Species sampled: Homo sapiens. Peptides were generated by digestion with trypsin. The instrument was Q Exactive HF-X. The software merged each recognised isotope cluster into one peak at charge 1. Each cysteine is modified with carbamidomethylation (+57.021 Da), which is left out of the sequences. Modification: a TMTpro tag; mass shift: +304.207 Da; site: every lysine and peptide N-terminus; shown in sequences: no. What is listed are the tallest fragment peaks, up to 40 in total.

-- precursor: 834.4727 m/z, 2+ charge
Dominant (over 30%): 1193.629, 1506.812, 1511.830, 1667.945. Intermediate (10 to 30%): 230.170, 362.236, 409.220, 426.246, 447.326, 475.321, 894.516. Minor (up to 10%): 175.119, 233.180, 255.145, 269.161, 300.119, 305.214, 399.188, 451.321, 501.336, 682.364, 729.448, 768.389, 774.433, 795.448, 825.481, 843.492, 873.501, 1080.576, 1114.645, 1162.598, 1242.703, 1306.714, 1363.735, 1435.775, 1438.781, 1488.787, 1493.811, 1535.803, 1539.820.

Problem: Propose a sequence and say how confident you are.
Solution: GLP[Oxidation]GEVLGAQPGPR - 90%

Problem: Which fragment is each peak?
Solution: 175.119 is y1+, 255.145 is y2-NH3+, 300.119 is internal P[Oxidation]GE, 305.214 is tag ion, 362.236 is b1+, 399.188 is internal P[Oxidation]GEV, 409.220 is y4-NH3+, 426.246 is y4+, 447.326 is a2+, 475.321 is b2+, 682.364 is y7+, 774.433 is b5+, 795.448 is y8+, 873.501 is b6+, 894.516 is y9+, 1080.576 is y11+, 1114.645 is b9+, 1193.629 is y12+, 1242.703 is b10+, 1306.714 is y13+, 1667.945 is parent+

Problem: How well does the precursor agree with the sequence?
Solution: The error is -1.1 ppm relative to the theoretical m/z of 834.4736.

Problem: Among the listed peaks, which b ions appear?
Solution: b1, b2, b5, b6, b9 and b10.

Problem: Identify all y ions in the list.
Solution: y1, y4, y7, y8, y9, y11, y12 and y13.